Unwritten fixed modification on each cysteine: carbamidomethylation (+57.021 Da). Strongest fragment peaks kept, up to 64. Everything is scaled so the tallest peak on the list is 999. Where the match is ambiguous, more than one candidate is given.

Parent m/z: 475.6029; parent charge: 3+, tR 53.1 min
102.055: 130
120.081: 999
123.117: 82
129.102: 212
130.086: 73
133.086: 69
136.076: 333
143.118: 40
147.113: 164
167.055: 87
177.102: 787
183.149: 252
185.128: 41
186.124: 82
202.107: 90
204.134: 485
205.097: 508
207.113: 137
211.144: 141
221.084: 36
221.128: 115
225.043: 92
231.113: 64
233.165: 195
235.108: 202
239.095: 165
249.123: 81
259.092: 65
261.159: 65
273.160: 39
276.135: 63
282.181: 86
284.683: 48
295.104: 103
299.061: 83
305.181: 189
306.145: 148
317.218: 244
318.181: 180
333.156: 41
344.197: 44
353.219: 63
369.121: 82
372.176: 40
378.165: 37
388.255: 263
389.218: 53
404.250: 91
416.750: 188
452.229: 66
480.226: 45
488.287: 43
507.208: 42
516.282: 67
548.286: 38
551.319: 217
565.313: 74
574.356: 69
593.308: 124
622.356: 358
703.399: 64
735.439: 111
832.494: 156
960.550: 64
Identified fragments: y1+ +K at 147.11, y2+ +G at 204.13, y3+ +L at 317.22, y4+ +A at 388.26, y5+ +Y at 551.32, y6+ +A at 622.36, y7+ +L at 735.44, y8+ +P at 832.49, y8++ at 416.75, y10+ +GA at 960.55, b2+ +GF at 205.10, b3+ +I at 318.18, b6+ +FGA at 593.31, y1-H2O+ at 129.10, y1-NH3+ at 130.09, y2-H2O+ at 186.12, a2+ at 177.10, a6+ at 565.31, int(PL-CO) at 183.15, int(LA) at 185.13, int(AY-CO) at 207.11, int(PL) at 211.14, int(FI-CO) at 233.17, int(AY) at 235.11, int(FI) at 261.16, int(FGA) at 276.14, int(APL) at 282.18, int(AYA) at 306.15, int(APLA) at 353.22, int(IFGA) at 389.22, int(PLAYA) at 516.28, Imm-F at 120.08, Imm-Y at 136.08
Assignment: GFIFGAPLAYALGK
How sure: 99%
Modifications: none
Molecular formula: C71H105N15O16
Precursor mass error: +0.3 ppm
Matched intensity: 76%
Backbone bonds with an ion: 11 of 13
Observed mass: 1423.787 Da
Order not shown by the fragments: G1-F2, G5-A6

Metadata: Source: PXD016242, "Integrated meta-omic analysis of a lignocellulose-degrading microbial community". Recorded for this sample: organism: SEM1b microbial consortium (Ruminiclostridium thermocellum, Coprothermobacter proteolyticus, Methanothermobacter thermautotrophicus and others); material: cells from culture; medium: spruce cellulose medium; time: 13 h. The peptides result from digestion with trypsin. The peptide ions were fragmented by HCD; the mass spectrometer was Q Exactive.